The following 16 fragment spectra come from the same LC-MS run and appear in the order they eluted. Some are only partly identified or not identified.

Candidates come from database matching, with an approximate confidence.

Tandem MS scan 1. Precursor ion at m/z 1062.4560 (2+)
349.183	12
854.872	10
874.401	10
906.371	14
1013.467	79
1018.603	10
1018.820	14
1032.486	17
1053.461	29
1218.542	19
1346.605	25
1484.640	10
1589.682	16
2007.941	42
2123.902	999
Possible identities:
  VISHS(ph)SSGAGESAYNTFSSR - 0.30
  VISHSS(ph)SGAGESAYNTFSSR - 0.25
  VISHSSS(ph)GAGESAYNTFSSR - 0.20
  VIS(ph)HSSSGAGESAYNTFSSR - 0.15
The fragments leave the site open.
Ions assigned (best match):
y3	349.18
y7	874.40
b9	906.37
precursor-H3PO4++	1013.47
y9	1032.49
precursor-H2O++	1053.46
y11	1218.54
y13	1346.61
y16-H3PO4	1589.68
precursor	2123.90

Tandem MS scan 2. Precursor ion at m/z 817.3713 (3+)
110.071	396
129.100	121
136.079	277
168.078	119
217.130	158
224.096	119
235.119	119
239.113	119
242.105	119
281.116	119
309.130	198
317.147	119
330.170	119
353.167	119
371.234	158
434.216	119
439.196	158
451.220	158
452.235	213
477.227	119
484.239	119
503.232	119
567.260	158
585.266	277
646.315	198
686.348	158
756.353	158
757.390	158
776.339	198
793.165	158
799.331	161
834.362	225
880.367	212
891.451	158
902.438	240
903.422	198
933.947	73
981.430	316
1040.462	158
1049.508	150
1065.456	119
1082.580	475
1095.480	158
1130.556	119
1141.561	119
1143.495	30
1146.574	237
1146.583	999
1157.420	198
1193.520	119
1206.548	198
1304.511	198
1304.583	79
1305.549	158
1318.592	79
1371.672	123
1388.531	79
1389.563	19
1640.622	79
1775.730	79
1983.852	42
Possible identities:
  S(ph)GPGSAQGQQTPQPFQQQM(ox)VPR - 0.50
  SGPGS(ph)AQGQQTPQPFQQQM(ox)VPR - 0.20
  SGPGSAQGQQT(ph)PQPFQQQM(ox)VPR - 0.15
The fragments leave the site open.
Ions assigned (best match):
b3-H3PO4	224.10
b4-H3PO4	281.12
y3	371.23
b6-H3PO4	439.20
b7-H3PO4	567.26
y5	646.32
y11++	686.35
b10-H3PO4	880.37
y7	902.44
b11-H3PO4	981.43
y8	1049.51
y9	1146.57
b13-H3PO4	1206.55
b13	1304.51
y11	1371.67

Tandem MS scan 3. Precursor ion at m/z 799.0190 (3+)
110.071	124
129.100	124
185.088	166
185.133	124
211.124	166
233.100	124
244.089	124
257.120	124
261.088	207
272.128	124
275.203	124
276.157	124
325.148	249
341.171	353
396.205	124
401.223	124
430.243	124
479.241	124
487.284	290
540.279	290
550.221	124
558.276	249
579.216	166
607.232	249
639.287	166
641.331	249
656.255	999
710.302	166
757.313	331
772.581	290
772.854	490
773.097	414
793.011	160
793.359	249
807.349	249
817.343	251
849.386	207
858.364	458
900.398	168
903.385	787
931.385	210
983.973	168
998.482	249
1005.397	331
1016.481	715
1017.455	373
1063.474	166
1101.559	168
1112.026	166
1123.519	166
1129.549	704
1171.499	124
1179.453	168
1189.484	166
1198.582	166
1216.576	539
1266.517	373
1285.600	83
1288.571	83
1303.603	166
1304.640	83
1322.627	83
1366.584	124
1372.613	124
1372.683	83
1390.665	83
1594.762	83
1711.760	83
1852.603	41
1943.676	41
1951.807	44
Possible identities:
  MEEERVELLSSSM(ox)TTPTS(ph)SGK - 0.35
  MEEERVELLSSSM(ox)TTPTSS(ph)GK - 0.35
  MEEERVELLSSSM(ox)TTPT(ph)SSGK - 0.15
  MEEERVELLSSSM(ox)TT(ph)PTSSGK - 0.10
The fragments leave the site open.
Ions assigned (best match):
y1-H2O	129.10
a2	233.10
b2	261.09
y6	656.26
y7	757.31
precursor-H2O+++	793.01
y8	858.36
b7	903.39
y9	1005.40
b8	1016.48
a9	1101.56
y20-H2O++	1123.52
b9	1129.55
y11	1179.45
b10-H2O	1198.58
b10	1216.58
y12	1266.52
b11-H2O	1285.60
b11	1303.60
b12	1390.67

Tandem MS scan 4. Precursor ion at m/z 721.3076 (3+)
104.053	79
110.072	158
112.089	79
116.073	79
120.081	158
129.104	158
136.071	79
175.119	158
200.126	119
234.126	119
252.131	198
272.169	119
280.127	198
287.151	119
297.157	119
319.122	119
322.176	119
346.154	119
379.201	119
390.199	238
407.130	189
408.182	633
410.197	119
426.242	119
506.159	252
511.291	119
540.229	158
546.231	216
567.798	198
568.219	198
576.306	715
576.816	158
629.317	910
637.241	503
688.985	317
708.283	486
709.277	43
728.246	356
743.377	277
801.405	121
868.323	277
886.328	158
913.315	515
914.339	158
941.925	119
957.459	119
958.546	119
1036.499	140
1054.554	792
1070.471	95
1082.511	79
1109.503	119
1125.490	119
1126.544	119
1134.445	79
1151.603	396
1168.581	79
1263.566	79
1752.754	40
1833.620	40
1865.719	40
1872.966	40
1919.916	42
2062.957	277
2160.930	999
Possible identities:
  (ac)-AS(ph)PQC(cam)C(cam)ANPPTLNPAAGEGK - 0.90
Cleavages seen: 6 of 19
Ions assigned:
b3-H3PO4	280.13
PAAG internal	297.16
y4	390.20
b4-H3PO4	408.18
b4	506.16
y12-NH3++	567.80
b5-H3PO4	568.22
y12++	576.31
y7	629.32
b6-H3PO4	728.25
y8	743.38
b8-H3PO4	913.32
y11	1054.55
y12	1151.60

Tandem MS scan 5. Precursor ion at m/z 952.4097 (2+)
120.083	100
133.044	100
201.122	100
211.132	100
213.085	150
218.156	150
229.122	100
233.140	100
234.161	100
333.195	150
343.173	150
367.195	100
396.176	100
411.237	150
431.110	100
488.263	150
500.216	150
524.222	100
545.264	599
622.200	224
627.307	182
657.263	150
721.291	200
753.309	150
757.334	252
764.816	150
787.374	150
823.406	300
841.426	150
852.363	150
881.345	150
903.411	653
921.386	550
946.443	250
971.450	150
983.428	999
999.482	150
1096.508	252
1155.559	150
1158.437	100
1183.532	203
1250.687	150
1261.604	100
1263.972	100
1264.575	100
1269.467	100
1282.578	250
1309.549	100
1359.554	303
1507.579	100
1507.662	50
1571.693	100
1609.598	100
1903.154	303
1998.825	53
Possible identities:
  M(ox)GS(ph)LHVSIPEPDPDDAK - 0.90
Cleavages seen: 6 of 16
Ions assigned:
y2-NH3	201.12
PD internal	213.09
b5-H3PO4	524.22
y5	545.26
b5	622.20
y7	757.33
b8-H3PO4	823.41
precursor-H3PO4++	903.41
b8	921.39
y9	983.43
y10	1096.51
y11	1183.53
b12-H3PO4	1261.60
y12-H2O	1264.58
b12	1359.55

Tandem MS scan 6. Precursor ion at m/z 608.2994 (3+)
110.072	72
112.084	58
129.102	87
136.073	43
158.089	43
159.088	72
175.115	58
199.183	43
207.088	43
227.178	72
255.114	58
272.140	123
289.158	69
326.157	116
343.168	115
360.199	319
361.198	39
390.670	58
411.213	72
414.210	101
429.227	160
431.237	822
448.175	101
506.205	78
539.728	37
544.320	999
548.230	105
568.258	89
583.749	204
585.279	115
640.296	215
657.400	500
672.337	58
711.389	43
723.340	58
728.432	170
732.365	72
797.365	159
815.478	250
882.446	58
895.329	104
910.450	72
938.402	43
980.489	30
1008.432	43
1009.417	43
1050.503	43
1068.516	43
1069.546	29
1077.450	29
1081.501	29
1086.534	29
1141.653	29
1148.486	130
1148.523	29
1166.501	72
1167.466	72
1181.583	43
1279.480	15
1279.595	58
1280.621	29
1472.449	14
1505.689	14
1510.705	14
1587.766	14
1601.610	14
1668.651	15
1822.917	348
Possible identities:
  KYHSS(ph)PDISALIAANR - 0.70
  KYHS(ph)SPDISALIAANR - 0.30
The fragments leave the site open.
Ions assigned (best match):
immonium H	110.07
immonium Y	136.07
LI-CO internal	199.18
LI internal	227.18
y2-NH3	272.14
y2	289.16
y3-NH3	343.17
y3	360.20
b3-H2O	411.21
y4-NH3	414.21
b3	429.23
y4	431.24
b7++	448.18
y5	544.32
b9++	548.23
b10++	583.75
b5-H3PO4	585.28
b11++	640.30
y6	657.40
b13-H2O++	723.34
y7	728.43
b13++	732.37
b7-H3PO4	797.37
y8	815.48
b7	895.33
b8-H3PO4	910.45
b8	1008.43
b10-H3PO4	1068.52
b9-H2O	1077.45
b10-H2O	1148.49
b10	1166.50
b11-H3PO4	1181.58
b11	1279.60

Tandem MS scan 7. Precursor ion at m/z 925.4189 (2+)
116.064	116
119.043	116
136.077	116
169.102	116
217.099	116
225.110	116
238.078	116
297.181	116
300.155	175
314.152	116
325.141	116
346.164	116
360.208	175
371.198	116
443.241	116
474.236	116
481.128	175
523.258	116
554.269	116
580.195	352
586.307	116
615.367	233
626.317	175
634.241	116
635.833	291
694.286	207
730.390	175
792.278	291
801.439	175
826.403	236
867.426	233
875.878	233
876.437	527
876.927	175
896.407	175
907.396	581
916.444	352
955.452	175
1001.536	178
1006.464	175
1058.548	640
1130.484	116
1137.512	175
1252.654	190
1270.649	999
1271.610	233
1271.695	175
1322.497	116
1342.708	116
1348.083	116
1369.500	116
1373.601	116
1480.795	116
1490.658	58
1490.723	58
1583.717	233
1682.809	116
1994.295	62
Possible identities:
  VPS(ph)TDPDGSLADLAAGQR - 0.45
  VPST(ph)DPDGSLADLAAGQR - 0.40
The fragments leave the site open.
Ions assigned (best match):
LAD internal	300.16
b5	580.20
y6	615.37
y13++	635.83
y7	730.39
b7	792.28
y17++	875.88
precursor-H3PO4++	876.44
y10	1001.54
y11	1058.55
b12-H3PO4	1137.51
y13	1270.65
b15	1490.66

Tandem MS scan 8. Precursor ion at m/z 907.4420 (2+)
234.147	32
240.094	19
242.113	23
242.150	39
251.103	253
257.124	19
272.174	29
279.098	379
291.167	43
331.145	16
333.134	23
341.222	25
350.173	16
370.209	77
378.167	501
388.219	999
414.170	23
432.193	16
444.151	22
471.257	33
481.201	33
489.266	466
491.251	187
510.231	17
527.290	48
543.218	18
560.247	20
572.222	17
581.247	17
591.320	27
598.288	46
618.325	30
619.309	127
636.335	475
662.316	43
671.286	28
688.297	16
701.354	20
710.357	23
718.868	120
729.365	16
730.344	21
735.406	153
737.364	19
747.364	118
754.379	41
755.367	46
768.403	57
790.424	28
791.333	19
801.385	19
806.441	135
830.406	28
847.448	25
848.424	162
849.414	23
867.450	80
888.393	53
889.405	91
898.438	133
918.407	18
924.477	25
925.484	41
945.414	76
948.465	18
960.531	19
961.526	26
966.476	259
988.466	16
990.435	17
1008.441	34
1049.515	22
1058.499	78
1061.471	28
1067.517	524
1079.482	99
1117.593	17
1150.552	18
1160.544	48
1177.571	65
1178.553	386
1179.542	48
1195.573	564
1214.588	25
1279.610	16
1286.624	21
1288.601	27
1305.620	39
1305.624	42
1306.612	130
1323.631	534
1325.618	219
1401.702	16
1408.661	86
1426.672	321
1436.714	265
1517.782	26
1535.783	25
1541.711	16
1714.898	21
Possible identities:
  DYVLQQTC(cam)AVFTPGSK - 0.99
Cleavages seen: 13 of 15
Ions assigned:
y2	234.15
PGS internal	242.11
LQ internal	242.15
a2	251.10
QQ internal	257.12
b2	279.10
y3	291.17
C(cam)AV internal	331.15
a3	350.17
y4-H2O	370.21
b3	378.17
y4	388.22
TC(cam)AV internal	432.19
y5-H2O	471.26
y5	489.27
b4	491.25
y11++	598.29
y6-H2O	618.33
b5	619.31
y6	636.34
y12++	662.32
y13-NH3++	710.36
y13++	718.87
b6-H2O	729.37
b6-NH3	730.34
y7	735.41
b6	747.36
y14++	768.40
y8	806.44
b7-H2O	830.41
b7	848.42
precursor-H2O++	898.44
y9-H2O	948.47
y9	966.48
b8-H2O	990.44
b8	1008.44
y10-H2O	1049.52
b9-H2O	1061.47
y10	1067.52
b9	1079.48
a10	1150.55
b10-H2O	1160.54
y11-H2O	1177.57
b10	1178.55
y11	1195.57
y12-H2O	1305.62
y12-NH3	1306.61
y12	1323.63
b11	1325.62
b12-H2O	1408.66
b12	1426.67
y13	1436.71
y14-H2O	1517.78
y14	1535.78

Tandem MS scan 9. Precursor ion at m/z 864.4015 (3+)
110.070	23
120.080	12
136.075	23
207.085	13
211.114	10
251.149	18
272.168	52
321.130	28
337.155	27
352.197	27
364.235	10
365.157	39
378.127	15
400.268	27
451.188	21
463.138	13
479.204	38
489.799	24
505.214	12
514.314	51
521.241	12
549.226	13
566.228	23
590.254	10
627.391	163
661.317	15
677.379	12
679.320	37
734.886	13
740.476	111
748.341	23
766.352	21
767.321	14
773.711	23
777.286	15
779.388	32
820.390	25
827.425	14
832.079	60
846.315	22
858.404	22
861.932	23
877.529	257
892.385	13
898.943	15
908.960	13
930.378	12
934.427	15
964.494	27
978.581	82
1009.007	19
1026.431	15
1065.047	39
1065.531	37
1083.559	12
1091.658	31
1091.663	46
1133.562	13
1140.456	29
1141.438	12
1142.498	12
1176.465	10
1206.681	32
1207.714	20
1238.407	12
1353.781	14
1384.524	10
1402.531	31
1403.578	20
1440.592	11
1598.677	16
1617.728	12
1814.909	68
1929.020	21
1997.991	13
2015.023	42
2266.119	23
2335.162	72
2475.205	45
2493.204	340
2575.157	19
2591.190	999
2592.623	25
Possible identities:
  S(ph)ASHNSLSGSDDFDLTHLLNKPR - 0.55
  SAS(ph)HNSLSGSDDFDLTHLLNKPR - 0.40
The fragments leave the site open.
Ions assigned (best match):
immonium H	110.07
immonium F	120.08
HL internal	251.15
y2	272.17
LTH internal	352.20
HLL internal	364.24
b4-H3PO4	365.16
DDF internal	378.13
y3	400.27
b4	463.14
b5-H3PO4	479.20
y8++	489.80
y4	514.31
b6-H3PO4	566.23
y5	627.39
y11++	677.38
b7-H3PO4	679.32
y12++	734.89
y6	740.48
b8-H3PO4	766.35
b7	777.29
y14-NH3++	827.43
b8-H2O	846.32
precursor-H2O+++	858.40
y7	877.53
y16-H2O++	898.94
y17++	964.49
y8	978.58
y19++	1065.05
y9	1091.66
y20++	1133.56
b12-H3PO4	1140.46
y10	1206.68
y11	1353.78
b14-H3PO4	1402.53
y16	1814.91
y18-NH3	1997.99
y18	2015.02
y20	2266.12
y21-H2O	2335.16
precursor	2591.19

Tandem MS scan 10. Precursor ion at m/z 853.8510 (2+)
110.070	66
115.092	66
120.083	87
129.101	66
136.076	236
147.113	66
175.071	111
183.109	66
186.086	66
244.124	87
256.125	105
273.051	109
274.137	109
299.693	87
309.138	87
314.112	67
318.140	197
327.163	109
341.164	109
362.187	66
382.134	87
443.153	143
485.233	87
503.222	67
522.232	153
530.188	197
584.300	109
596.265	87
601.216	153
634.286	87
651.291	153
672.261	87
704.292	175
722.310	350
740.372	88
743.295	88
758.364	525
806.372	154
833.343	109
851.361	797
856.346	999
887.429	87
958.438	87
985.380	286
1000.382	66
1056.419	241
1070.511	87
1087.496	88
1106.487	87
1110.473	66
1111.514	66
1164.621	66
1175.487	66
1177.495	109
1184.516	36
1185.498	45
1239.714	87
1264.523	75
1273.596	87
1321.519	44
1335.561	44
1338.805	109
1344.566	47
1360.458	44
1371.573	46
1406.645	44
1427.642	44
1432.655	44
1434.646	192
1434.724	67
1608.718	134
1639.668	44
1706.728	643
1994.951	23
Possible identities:
  TSFWEAEPSAASAVS(ph)S - 0.60
  TSFWEAEPSAASAVSS(ph) - 0.40
The fragments leave the site open.
Ions assigned (best match):
immonium F	120.08
y2-H3PO4	175.07
y2	273.05
y3-H3PO4	274.14
b3-H2O	318.14
PSAA internal	327.16
y4	443.15
PSAASA internal	485.23
b4	522.23
y5	530.19
y6	601.22
y7	672.26
b6-H2O	704.29
b6	722.31
y9-H3PO4	758.36
b7-H2O	833.34
b7	851.36
y9	856.35
y11-H3PO4	958.44
y10	985.38
y11	1056.42
y12-H3PO4	1087.50
b10	1106.49
b11	1177.50
b13	1335.56
y13	1371.57
a14	1406.65
b14	1434.65

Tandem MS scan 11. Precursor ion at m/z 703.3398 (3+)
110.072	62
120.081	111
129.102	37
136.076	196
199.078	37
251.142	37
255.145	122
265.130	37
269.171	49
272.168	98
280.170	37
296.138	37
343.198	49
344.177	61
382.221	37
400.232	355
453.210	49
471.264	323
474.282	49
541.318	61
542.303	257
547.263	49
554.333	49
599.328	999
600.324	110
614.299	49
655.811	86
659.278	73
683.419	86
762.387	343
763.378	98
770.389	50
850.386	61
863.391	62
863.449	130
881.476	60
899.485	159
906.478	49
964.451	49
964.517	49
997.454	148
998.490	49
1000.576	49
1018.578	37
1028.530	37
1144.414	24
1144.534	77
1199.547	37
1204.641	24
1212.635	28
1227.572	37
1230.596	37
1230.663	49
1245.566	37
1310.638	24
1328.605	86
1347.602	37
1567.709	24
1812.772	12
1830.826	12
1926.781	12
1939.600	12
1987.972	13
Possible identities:
  KGTT(ph)LSLSEFTTYGAAGAPR - 0.30
  KGTTLS(ph)LSEFTTYGAAGAPR - 0.30
  KGT(ph)TLSLSEFTTYGAAGAPR - 0.30
  KGTTLSLS(ph)EFTTYGAAGAPR - 0.10
The fragments leave the site open.
Ions assigned (best match):
immonium F	120.08
immonium Y	136.08
y2-NH3	255.15
y2	272.17
y4-H2O	382.22
y4	400.23
y5	471.26
y6	542.30
y7	599.33
y13-NH3++	655.81
b7-H3PO4	683.42
y8	762.39
b7-H2O	763.38
b15-H3PO4++	770.39
y9	863.45
b9-H3PO4	899.49
b9	997.45
b10	1144.53
b11-H2O	1227.57
b11	1245.57
b12-H2O	1328.61

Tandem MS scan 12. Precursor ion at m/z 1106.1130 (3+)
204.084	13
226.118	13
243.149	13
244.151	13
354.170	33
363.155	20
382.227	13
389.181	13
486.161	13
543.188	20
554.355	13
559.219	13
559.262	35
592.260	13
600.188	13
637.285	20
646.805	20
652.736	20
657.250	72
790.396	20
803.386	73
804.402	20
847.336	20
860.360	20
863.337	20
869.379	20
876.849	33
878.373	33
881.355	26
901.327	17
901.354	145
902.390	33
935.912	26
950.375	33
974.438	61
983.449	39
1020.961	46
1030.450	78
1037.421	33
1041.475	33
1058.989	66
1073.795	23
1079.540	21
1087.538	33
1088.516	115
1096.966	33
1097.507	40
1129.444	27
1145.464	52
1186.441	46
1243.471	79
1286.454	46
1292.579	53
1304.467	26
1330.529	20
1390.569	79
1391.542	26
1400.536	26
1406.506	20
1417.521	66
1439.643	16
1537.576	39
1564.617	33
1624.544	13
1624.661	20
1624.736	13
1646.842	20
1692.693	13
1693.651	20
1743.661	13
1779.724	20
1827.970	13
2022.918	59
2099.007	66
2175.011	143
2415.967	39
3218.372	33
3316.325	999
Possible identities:
  EGM(ox)GGGGMHDPFDIFQSFFGGGGNPFGGGGSS(ph)R - 0.30
  EGMGGGGM(ox)HDPFDIFQSFFGGGGNPFGGGGS(ph)SR - 0.30
  EGM(ox)GGGGMHDPFDIFQSFFGGGGNPFGGGGS(ph)SR - 0.30
The fragments leave the site open.
Ions assigned (best match):
y4	486.16
y5	543.19
y7-H3PO4	559.26
y15-H3PO4++	646.81
b13++	652.74
y9-H3PO4	803.39
y18++	876.85
b17-H2O++	881.36
y9	901.35
y11-H3PO4	974.44
b19++	1037.42
y12	1129.44
y13	1186.44
y14	1243.47
b13-H2O	1286.45
y15-H3PO4	1292.58
b13	1304.47
b26++	1330.53
y15	1390.57
y16-H3PO4	1439.64
b15	1564.62
y17	1624.66
b16	1692.69
b17	1779.72
b24	2415.97
precursor	3316.33

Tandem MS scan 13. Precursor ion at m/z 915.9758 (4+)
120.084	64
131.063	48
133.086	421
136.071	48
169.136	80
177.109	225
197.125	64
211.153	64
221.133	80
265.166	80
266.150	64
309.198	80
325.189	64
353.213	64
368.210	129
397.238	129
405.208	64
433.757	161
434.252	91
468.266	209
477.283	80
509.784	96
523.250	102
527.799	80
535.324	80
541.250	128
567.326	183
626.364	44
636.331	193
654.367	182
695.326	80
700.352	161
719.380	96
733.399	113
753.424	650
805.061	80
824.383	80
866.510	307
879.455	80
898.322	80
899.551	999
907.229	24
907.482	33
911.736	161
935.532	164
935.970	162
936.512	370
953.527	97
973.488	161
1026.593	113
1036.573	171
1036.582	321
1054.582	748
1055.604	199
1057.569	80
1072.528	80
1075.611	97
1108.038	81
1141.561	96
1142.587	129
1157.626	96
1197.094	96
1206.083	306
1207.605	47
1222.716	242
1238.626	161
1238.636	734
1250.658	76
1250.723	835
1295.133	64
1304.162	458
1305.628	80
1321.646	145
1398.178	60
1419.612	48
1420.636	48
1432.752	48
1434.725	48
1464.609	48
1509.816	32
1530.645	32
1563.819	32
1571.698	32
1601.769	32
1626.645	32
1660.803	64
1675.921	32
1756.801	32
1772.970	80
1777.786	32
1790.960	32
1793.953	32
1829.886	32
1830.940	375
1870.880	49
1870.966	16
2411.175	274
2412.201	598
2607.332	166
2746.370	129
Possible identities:
  RVPDVSVLSTPVPVADGTPILQT(ph)PPASSVHESVTK - 0.90
Cleavages seen: 14 of 34
Ions assigned:
PPA internal	266.15
b7-H2O++	368.21
b8++	433.76
b9-H2O++	468.27
b9++	477.28
b10++	527.80
b5	567.33
a6	626.36
b6	654.37
y6	700.35
b7	753.42
b8	866.51
precursor-NH3++++	911.74
b9-H2O	935.53
y17++	935.97
b9-NH3	936.51
b9	953.53
y9	973.49
a10	1026.59
b10-H2O	1036.58
b10	1054.58
y20++	1072.53
y21++	1108.04
y23-H2O++	1197.09
y23++	1206.08
a12	1222.72
y12	1238.64
b12	1250.72
y25-H2O++	1295.13
y25++	1304.16
y27++	1398.18
y15	1660.80
y16-H3PO4	1675.92
b18-H2O	1772.97
b18	1790.96
precursor++	1830.94
y17	1870.97
y23	2411.18
y25	2607.33

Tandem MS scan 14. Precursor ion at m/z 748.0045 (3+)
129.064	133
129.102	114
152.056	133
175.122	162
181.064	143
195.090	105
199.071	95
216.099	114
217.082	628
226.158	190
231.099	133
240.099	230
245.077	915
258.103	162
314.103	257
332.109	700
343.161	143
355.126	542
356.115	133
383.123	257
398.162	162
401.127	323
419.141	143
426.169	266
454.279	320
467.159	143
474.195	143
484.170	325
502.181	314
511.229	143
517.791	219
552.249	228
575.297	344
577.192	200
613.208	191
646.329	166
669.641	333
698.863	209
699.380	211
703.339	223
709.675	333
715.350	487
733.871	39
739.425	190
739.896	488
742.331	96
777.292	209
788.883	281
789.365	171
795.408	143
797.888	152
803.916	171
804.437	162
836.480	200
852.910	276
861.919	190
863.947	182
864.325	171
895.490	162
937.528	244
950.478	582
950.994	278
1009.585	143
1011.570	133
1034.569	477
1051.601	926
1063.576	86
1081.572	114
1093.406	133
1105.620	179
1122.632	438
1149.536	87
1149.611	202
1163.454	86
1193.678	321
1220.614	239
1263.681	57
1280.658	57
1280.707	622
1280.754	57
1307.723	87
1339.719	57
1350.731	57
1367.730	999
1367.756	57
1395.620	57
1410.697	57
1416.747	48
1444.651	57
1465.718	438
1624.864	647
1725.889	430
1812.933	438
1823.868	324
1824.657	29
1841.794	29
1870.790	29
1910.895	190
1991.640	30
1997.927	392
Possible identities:
  DESSTEQSSAAPTGSVRPLS(ph)R - 0.98
Cleavages seen: 11 of 20
Ions assigned:
y1	175.12
QS internal	216.10
a2	217.08
TE internal	231.10
b2	245.08
b3-H2O	314.10
b3	332.11
PTGS internal	343.16
b4-H2O	401.13
b4	419.14
y4-H3PO4	454.28
b5-H2O	502.18
y4	552.25
y10++	575.30
y12++	646.33
precursor-H3PO4+++	715.35
precursor-NH3+++	742.33
b7	777.29
y15-NH3++	788.88
y16-H2O++	852.91
y16++	861.92
b8	864.33
y19-H3PO4++	950.48
y10-H3PO4	1051.60
y11-H3PO4	1122.63
y12-H3PO4	1193.68
y11	1220.61
y13-H3PO4	1280.71
y14-H3PO4	1367.73
y14	1465.72
y16-H3PO4	1624.86
y17-H3PO4	1725.89
y18-H3PO4	1812.93
y17	1823.87
y18	1910.90
y19	1997.93

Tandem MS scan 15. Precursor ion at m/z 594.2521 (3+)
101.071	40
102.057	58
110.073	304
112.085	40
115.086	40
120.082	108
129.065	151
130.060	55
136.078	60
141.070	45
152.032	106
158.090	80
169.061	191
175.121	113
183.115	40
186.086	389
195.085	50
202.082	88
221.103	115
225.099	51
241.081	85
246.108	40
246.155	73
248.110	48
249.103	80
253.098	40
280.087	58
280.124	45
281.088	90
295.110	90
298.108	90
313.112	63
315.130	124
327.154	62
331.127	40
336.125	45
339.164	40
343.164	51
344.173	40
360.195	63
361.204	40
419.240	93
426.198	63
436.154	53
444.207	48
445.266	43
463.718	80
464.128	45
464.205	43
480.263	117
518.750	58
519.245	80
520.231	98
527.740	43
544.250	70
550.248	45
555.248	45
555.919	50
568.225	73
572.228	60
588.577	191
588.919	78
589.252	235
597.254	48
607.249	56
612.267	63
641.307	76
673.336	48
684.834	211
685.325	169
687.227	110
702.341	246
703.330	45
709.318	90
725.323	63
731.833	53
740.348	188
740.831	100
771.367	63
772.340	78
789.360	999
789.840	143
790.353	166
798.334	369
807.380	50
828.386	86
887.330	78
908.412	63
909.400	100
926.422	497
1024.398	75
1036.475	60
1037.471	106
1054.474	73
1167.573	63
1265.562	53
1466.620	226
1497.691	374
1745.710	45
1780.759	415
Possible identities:
  GQESNLQHSLS(ph)C(cam)NAR - 0.50
  GQESNIQHSLS(ph)C(cam)NAR - 0.50
These differ only by I and L, which have the same mass.
Ions assigned (best match):
immonium Q	101.07
immonium H	110.07
immonium R-NH3	112.09
a2	158.09
b2-NH3	169.06
y1	175.12
b2	186.09
SN internal	202.08
HS internal	225.10
y2	246.16
LS(ph) internal	281.09
b3-NH3	298.11
ESN-H2O internal	313.11
b3	315.13
ESN internal	331.13
y3	360.20
ESNL internal	444.21
y8-H3PO4++	463.72
y4	520.23
y9-H3PO4++	527.74
y9-NH3++	568.23
precursor-NH3+++	588.58
y5-H3PO4	589.25
b6-NH3	612.27
y11-H3PO4++	641.31
y12-H3PO4++	684.83
y5	687.23
y6-H3PO4	702.34
y7-H3PO4	789.36
y13++	798.33
y7	887.33
y8-H3PO4	926.42
y8	1024.40
y9-H3PO4	1054.47
y10-H3PO4	1167.57
y10	1265.56
y12	1466.62
y13-H3PO4	1497.69

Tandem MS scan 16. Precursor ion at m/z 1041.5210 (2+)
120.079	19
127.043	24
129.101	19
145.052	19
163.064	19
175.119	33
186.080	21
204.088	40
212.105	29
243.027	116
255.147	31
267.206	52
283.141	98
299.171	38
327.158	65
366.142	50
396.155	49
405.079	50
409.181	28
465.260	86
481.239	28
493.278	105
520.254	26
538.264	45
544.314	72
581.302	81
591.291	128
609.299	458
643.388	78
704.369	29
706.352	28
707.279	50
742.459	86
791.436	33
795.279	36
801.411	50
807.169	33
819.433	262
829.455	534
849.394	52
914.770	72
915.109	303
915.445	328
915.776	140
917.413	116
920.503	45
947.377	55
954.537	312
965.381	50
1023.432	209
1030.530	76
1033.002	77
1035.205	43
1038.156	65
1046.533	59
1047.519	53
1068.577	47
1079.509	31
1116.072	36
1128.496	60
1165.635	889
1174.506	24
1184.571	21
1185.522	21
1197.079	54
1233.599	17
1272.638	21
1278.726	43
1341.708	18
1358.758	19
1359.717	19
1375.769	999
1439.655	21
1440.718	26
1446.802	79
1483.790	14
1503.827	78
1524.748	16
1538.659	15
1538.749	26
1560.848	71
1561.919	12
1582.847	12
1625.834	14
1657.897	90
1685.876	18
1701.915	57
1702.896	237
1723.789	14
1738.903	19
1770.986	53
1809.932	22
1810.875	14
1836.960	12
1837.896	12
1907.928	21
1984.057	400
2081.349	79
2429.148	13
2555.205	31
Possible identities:
  S(ph)GSLPGGAPLPNPDVVNALAR - 0.75
  SGS(ph)LPGGAPLPNPDVVNALAR - 0.25
The fragments leave the site open.
Ions assigned (best match):
y1	175.12
PN internal	212.11
PGGA internal	283.14
NAL internal	299.17
b6-H3PO4	481.24
PGGAPL internal	493.28
b7-H3PO4	538.26
y5	544.31
b8-H3PO4	609.30
y6	643.39
b9-H3PO4	706.35
b8	707.28
y7	742.46
b10-H3PO4	819.43
y17++	829.46
b10	917.41
y19-H2O++	920.50
y9	954.54
b12-H3PO4	1030.53
precursor-NH3++	1033.00
y10	1068.58
b12	1128.50
y11	1165.64
y12	1278.73
y13-NH3	1358.76
y13	1375.77
b15	1439.66
y14	1446.80
y15	1503.83
y16	1560.85
b18-H3PO4	1625.83
y17	1657.90
b18	1723.79
b19-H3PO4	1738.90
y18	1770.99
b20-H3PO4	1809.93
b20	1907.93

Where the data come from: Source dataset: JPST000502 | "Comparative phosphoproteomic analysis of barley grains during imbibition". Embryos from imbibed half-grains were extracted in 8 M urea, digested with Lys-C and trypsin, and SDB-XC desalted. Phosphopeptides were enriched by HAMMOC titania tips and analysed by LC-MS/MS on a TripleTOF 5600. Conditions of this sample: organism: Hordeum vulgare; strain: Golden Promise; material: embryo; extract: phosphopeptide enrichment (HAMMOC, titania). Protein cleavage by trypsin. Acquisition instrument: TripleTOF 5600.